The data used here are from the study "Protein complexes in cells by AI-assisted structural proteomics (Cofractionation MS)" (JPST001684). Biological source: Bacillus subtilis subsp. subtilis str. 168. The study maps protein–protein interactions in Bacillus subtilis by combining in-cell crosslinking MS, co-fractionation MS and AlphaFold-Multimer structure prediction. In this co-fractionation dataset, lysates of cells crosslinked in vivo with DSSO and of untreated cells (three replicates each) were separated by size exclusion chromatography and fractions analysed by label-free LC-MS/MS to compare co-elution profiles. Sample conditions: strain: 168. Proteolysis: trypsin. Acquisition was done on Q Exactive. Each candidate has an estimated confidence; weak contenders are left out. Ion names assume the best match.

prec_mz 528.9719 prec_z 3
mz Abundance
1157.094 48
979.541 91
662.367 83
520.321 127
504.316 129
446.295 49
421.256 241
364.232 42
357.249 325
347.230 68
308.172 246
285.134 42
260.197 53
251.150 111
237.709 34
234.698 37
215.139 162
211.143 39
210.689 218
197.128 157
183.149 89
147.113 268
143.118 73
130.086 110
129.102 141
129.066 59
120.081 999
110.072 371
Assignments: 147.113 [y1], 260.197 [y2], 347.230 [y3], 446.295 [y4], 662.367 [y6], 979.541 [y9], 129.102 [y1-H2O], 130.086 [y1-NH3], 215.139 [a2], 251.150 [internal-IH], 285.134 [internal-HF], 364.232 [internal-LIH], 110.072 [H immonium], 120.081 [F immonium]
Hits:
#1 EILIHFGIDTVSLK (0.90)
Modified residues: none
Formula: C74H121N17O21
Calculated mass: 1583.8923 Da
Error: +1.0 ppm
Explained intensity: 59%
Bond coverage: 6 of 13
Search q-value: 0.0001
Protein match: PTS system glucose-specific EIICBA component (ptsG, P20166)
Location: 616-629
Order not shown by the fragments: E1-H5, F6-I8, D9-T10